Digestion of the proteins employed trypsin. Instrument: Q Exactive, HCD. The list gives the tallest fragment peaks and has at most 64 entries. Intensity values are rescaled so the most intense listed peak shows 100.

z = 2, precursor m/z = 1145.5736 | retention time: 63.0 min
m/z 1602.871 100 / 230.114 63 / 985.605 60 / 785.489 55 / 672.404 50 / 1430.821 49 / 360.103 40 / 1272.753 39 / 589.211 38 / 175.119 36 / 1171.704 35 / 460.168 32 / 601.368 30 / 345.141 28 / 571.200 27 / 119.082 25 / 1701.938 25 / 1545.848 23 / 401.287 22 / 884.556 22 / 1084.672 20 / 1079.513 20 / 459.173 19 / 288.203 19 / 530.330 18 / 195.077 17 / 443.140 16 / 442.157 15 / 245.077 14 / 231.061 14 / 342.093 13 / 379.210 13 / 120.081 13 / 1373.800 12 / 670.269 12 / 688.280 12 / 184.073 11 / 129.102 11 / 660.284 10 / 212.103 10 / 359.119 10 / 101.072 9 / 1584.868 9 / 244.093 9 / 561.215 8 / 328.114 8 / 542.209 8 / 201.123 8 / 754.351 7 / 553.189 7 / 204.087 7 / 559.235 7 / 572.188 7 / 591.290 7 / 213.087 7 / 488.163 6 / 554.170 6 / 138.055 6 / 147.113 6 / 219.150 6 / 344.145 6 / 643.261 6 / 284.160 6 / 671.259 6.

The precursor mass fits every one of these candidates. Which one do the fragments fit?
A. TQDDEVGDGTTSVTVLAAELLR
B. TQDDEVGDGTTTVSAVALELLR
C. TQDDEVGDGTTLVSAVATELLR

A = TQDDEVGDGTTSVTVLAAELLR. Tally of matched b and y ions: 22 for A, 17 for B and 16 for C.

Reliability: confident
Matched peaks: y16+ 1602.871, b2+ 230.114, y9+ 985.605, y7+ 785.489, y6+ 672.404, y14+ 1430.821, int. DDE 360.103, y12+ 1272.753, b5+ 589.211, y1+ 175.119, y11+ 1171.704, b4+ 460.168, y5+ 601.368, b3+ 345.141, b5-H2O+ 571.200, y17+ 1701.938, y15+ 1545.848, y3+ 401.287, y8+ 884.556, y10+ 1084.672, int. DDEV 459.173, y2+ 288.203, y4+ 530.330, b4-NH3+ 443.140, b4-H2O+ 442.157, int. DE 245.077, int. DD 231.061, int. DDE-H2O 342.093, y13+ 1373.800, b6-H2O+ 670.269, b6+ 688.280, a6+ 660.284, b2-H2O+ 212.103, int. QDD 359.119, Imm-Q 101.072, y16-H2O+ 1584.868, int. QD 244.093, a5+ 561.215, b3-NH3+ 328.114, int. VT 201.123, b5-NH3+ 572.188, b2-NH3+ 213.087, int. QDDE 488.163, int. DEV 344.145